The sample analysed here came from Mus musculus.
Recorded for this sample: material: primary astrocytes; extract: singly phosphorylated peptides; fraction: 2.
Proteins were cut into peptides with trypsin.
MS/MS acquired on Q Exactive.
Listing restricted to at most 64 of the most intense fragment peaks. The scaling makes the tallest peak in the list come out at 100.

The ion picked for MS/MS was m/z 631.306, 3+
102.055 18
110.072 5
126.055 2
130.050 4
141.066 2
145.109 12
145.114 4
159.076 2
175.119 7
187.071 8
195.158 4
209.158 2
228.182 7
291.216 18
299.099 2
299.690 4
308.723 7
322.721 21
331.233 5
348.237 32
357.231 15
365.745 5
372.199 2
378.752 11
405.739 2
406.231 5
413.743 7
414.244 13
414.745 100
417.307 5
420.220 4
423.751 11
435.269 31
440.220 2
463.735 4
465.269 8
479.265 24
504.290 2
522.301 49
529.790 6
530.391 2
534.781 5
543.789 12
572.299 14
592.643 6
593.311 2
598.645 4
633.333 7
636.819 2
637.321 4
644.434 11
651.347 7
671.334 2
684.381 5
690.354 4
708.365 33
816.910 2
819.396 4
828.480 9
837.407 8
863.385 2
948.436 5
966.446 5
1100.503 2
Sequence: [+144.1021]-K[+144.1021]LNS[+79.9663]DEEGESSGK[+144.1021], 0.99
Modifications: an iTRAQ 4-plex tag on the N-terminus, an iTRAQ 4-plex tag on K1, phosphorylation on S4 and an iTRAQ 4-plex tag on K13; Matched intensity: 74%; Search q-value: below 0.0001; Source protein: RNA polymerase-associated protein LEO1 (Leo1, Q5XJE5); Location: 628-640; Organism: Mus musculus
Fragment matches:
102.055 18 imm. E
110.072 5 unassigned
126.055 2 unassigned
130.050 4 unassigned
141.066 2 unassigned
145.109 12 tag ion
145.114 4 unassigned
159.076 2 internal-EG-CO
175.119 7 unassigned
187.071 8 internal-EG
195.158 4 unassigned
209.158 2 b_1++
228.182 7 unassigned
291.216 18 y_1
299.099 2 unassigned
299.690 4 unassigned
308.723 7 unassigned
322.721 21 b_3++
331.233 5 unassigned
348.237 32 y_2
357.231 15 b_4-H3PO4++
365.745 5 unassigned
372.199 2 unassigned
378.752 11 unassigned
405.739 2 unassigned
406.231 5 unassigned
413.743 7 unassigned
414.244 13 unassigned
414.745 100 b_5-H3PO4++
417.307 5 b_1
420.220 4 unassigned
423.751 11 unassigned
435.269 31 y_3
440.220 2 unassigned
463.735 4 b_5++
465.269 8 unassigned
479.265 24 b_6-H3PO4++
504.290 2 y_4-H2O
522.301 49 y_4
529.790 6 unassigned
530.391 2 b_2
534.781 5 unassigned
543.789 12 b_7-H3PO4++
572.299 14 b_8-H3PO4++
592.643 6 unassigned
593.311 2 unassigned
598.645 4 precursor-H3PO4+++
633.333 7 y_5-H2O
636.819 2 b_9-H3PO4++
637.321 4 unassigned
644.434 11 b_3
651.347 7 y_5
671.334 2 unassigned
684.381 5 unassigned
690.354 4 y_6-H2O
708.365 33 y_6
816.910 2 unassigned
819.396 4 y_7-H2O
828.480 9 b_5-H3PO4
837.407 8 y_7
863.385 2 unassigned
948.436 5 y_8-H2O
966.446 5 y_8
1100.503 2 unassigned